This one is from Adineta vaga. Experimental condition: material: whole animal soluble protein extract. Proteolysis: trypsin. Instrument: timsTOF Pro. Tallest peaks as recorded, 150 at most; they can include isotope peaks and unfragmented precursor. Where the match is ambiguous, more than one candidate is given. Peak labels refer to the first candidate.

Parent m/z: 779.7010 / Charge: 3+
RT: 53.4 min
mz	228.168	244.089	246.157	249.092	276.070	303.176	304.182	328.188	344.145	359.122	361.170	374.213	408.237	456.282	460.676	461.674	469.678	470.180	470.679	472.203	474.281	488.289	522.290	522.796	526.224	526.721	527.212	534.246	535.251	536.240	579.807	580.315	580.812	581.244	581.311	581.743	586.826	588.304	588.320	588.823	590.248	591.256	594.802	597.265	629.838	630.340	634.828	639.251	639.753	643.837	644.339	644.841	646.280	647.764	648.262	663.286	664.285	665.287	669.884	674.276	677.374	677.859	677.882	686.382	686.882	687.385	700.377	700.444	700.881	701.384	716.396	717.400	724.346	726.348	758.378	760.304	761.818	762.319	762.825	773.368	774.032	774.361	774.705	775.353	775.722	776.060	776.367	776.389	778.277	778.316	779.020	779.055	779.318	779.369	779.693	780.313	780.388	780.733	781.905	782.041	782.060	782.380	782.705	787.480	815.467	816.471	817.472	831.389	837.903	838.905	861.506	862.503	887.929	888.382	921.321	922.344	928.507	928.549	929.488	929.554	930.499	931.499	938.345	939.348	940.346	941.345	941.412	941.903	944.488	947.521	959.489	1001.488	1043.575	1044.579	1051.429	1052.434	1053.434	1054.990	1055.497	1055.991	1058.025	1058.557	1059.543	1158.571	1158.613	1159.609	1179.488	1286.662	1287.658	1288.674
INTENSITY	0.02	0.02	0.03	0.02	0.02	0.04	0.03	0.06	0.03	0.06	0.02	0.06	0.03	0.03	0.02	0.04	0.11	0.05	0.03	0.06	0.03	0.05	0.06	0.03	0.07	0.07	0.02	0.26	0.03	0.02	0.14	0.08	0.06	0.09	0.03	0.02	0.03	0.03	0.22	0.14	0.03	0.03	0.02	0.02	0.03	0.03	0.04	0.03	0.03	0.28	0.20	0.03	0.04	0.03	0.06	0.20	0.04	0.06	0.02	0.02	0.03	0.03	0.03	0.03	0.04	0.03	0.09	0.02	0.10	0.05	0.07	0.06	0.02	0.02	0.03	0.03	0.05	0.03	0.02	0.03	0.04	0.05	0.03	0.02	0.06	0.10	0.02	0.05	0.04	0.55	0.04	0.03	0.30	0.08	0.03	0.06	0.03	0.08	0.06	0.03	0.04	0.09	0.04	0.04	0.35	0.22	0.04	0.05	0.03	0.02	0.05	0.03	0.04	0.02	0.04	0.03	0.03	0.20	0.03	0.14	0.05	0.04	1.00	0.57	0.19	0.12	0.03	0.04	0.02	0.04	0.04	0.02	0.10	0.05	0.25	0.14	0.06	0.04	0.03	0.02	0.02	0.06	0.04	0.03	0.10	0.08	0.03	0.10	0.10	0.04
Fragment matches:
* 246.16 = y2
* 303.18 = y3
* 328.19 = b3
* 344.15 = int(LDD)
* 359.12 = int(DDQ)
* 374.21 = y4
* 408.24 = b7(2+)
* 456.28 = b4
* 460.68 = y8-H2O(2+)
* 469.68 = y8(2+)
* 470.18 = y8(2+) M+1
* 470.68 = y8(2+) M+2
* 472.20 = int(LDDQ)
* 488.29 = int(VKPY)
* 522.29 = b9(2+)
* 522.80 = b9(2+) M+1
* 526.22 = y9(2+)
* 526.72 = y9(2+) M+1
* 534.25 = y5
* 535.25 = y5 M+1
* 579.81 = b10(2+)
* 581.24 = y10-H2O(2+)
* 581.74 = y10-H2O(2+) M+1
* 588.30 = int(PYVLD)
* 590.25 = y10(2+)
* 634.83 = b11-H2O(2+)
* 639.25 = y11-NH3(2+)
* 639.75 = y11-NH3(2+) M+1
* 643.84 = b11(2+)
* 644.34 = b11(2+) M+1
* 644.84 = b11(2+) M+2
* 647.76 = y11(2+)
* 663.29 = y6
* 664.29 = y6 M+1
* 700.38 = b12(2+)
* 700.88 = b12(2+) M+1
* 701.38 = b12(2+) M+2
* 716.40 = b6
* 717.40 = b6 M+1
* 760.30 = y7-H2O
* 761.82 = y13(2+)
* 762.32 = y13(2+) M+1
* 762.83 = y13(2+) M+2
* 774.03 = precursor-NH3(3+)
* 774.36 = precursor-NH3(3+) M+1
* 815.47 = b7
* 816.47 = b7 M+1
* 817.47 = b7 M+2
* 837.90 = b14(2+)
* 921.32 = y8-NH3
* 928.55 = b8
* 929.55 = b8 M+1
* 938.35 = y8
* 939.35 = y8 M+1
* 940.35 = y8 M+2
* 941.35 = y8 M+3
* 941.41 = y16(2+)
* 1043.58 = b9
* 1044.58 = b9 M+1
* 1051.43 = y9
* 1052.43 = y9 M+1
* 1053.43 = y9 M+2
* 1054.99 = y18(2+)
* 1055.50 = y18(2+) M+1
* 1055.99 = y18(2+) M+2
* 1158.61 = b10
* 1159.61 = b10 M+1
* 1179.49 = y10
* 1286.66 = b11
* 1287.66 = b11 M+1
Match: VEVKPYVLDDQLC(+57.02)DEC(+57.02)AGAR
Match confidence: 0.99
Elemental formula: C98H157N27O35S2 | Theoretical neutral mass: 2336.0777 Da | Mass error: +1.5 ppm | Explained intensity: 63% | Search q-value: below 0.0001 | Neutral mass: 2336.081 Da